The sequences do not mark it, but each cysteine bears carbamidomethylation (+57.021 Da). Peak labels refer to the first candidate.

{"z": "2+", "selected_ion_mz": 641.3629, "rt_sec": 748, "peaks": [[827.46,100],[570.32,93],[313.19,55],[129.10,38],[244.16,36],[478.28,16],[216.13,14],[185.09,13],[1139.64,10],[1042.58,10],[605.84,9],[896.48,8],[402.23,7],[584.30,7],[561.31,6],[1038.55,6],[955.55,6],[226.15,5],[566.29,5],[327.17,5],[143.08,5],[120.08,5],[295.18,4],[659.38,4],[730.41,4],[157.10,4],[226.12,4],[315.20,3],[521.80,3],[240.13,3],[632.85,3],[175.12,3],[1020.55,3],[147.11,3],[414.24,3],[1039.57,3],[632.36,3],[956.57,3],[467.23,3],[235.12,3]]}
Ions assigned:
147.11,y1 +K
244.16,y2 +P
315.20,y3 +A
402.23,y4 +S
659.38,y7 +SAV
730.41,y8 +A
827.46,y9 +P
414.24,y9(2+)
955.55,y10 +K
478.28,y10(2+)
1042.58,y11 +S
521.80,y11(2+)
1139.64,y12 +P
570.32,y12(2+)
605.84,y13(2+) +A
143.08,b2 +AA
240.13,b3 +P
327.17,b4 +S
1038.55,b12
129.10,y1-H2O
226.15,y2-H2O
561.31,y12-H2O(2+)
1020.55,b12-H2O
632.36,p-H2O(2+)
632.85,p-NH3(2+)
157.10,int. PS-CO
185.09,int. PS
216.13,int. SK
295.18,int. PSK-H2O
313.19,int. PSK
Possible peptides:
1. AAPSKPASAVSAPK (confidence 99%)
Calculated mass: 1280.7089 Da
Bond coverage: 11 of 13
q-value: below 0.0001
Neutral mass: 1280.711 Da
Order not shown by the fragments: S8-V10

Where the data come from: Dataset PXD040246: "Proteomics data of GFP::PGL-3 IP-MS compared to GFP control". The sample was obtained from Caenorhabditis elegans. Sample conditions: material: embryos; treatment: heat stress (26 °C); extract: GFP-Trap immunoprecipitation. The peptides result from digestion with trypsin. The mass spectrometer used was Orbitrap Exploris 480, with HCD as the fragmentation method.